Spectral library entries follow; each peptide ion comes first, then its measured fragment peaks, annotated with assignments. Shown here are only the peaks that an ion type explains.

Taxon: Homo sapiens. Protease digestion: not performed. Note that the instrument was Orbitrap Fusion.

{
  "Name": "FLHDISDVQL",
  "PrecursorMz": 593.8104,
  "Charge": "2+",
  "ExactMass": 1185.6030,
  "data": [[86.0944, 3, "Imm-L/I"], [101.0708, 6, "Imm-Q"], [110.0711, 8, "Imm-H"], [120.0805, 3, "Imm-F"], [132.1019, 8, "y1"], [228.1343, 2, "internal-VQ"], [242.1500, 12, "y2-H2O"], [243.1339, 9, "y2-NH3"], [251.1501, 2, "internal-LH"], [253.0932, 12, "internal-HD"], [260.1607, 10, "y2"], [366.1773, 5, "internal-LHD"], [380.2089, 2, "b3-H2O"], [398.2188, 7, "b3"], [513.2462, 11, "b4"], [584.8033, 3, "prec-H2O 2+"], [598.3353, 3, "a5"], [626.3302, 11, "b5"], [695.3503, 1, "b6-H2O"], [713.3618, 5, "b6"], [810.3774, 5, "b7-H2O"], [828.3873, 51, "b7"], [899.4605, 11, "a8"], [909.4453, 2, "b8-H2O"], [927.4570, 53, "b8"], [1027.5150, 13, "a9"], [1037.5061, 3, "b9-H2O"], [1055.5149, 75, "b9"], [1186.6106, 100, "prec"]]
}
Chance of being right: 99%

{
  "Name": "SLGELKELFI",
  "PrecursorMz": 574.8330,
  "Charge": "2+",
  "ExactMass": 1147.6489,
  "data": [[84.0807, 11, "Imm-K-NH3"], [86.0966, 60, "Imm-L/I"], [120.0806, 37, "Imm-F"], [132.1019, 25, "y1"], [173.1285, 100, "a2"], [201.1236, 58, "b2"], [242.1867, 7, "internal-LK"], [258.1452, 5, "b3"], [279.1711, 15, "y2"], [371.2296, 11, "internal-ELK"], [387.1878, 8, "b4"], [631.3831, 4, "y5-H2O"], [649.3940, 5, "y5"], [739.4033, 6, "b7-H2O"], [757.4108, 14, "b7"], [762.4742, 18, "y6"], [870.4933, 59, "b8"], [930.5291, 5, "y8-H2O"], [948.5432, 76, "y8"], [989.5641, 18, "a9"], [1017.5604, 88, "b9"]]
}
Chance of being right: 99%

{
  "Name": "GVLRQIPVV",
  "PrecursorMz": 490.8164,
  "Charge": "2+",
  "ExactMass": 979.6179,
  "data": [[86.0961, 30, "Imm-L/I"], [118.0861, 13, "y1"], [129.1021, 8, "a2"], [157.0969, 2, "b2"], [169.1334, 15, "internal-PV-CO"], [197.1287, 13, "internal-PV"], [270.1927, 4, "internal-LR"], [314.2078, 30, "y3"], [426.2827, 14, "b4"], [481.8112, 3, "prec-H2O 2+"], [482.3045, 13, "prec-NH3 2+"], [526.3467, 9, "a5"], [554.3418, 21, "b5"], [639.4301, 50, "a6"], [667.4250, 100, "b6"], [736.4824, 23, "a7"], [764.4795, 47, "b7"], [824.5364, 5, "y7"], [835.5504, 36, "a8"], [863.5455, 82, "b8"], [980.6257, 32, "prec"]]
}
Chance of being right: 99%

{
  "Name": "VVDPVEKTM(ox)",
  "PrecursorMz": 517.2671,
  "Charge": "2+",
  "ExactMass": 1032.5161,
  "data": [[84.0807, 6, "Imm-K-NH3"], [171.1491, 8, "a2"], [199.1441, 5, "b2"], [314.1712, 3, "b3"], [395.1971, 1, "y3"], [441.1986, 1, "internal-DPVE"], [524.2386, 3, "y4"], [623.3051, 3, "y5"], [656.3604, 1, "y6-CH4SO"], [720.3588, 21, "y6"], [835.3867, 21, "y7"], [1033.5269, 100, "prec"]]
}
Chance of being right: 99%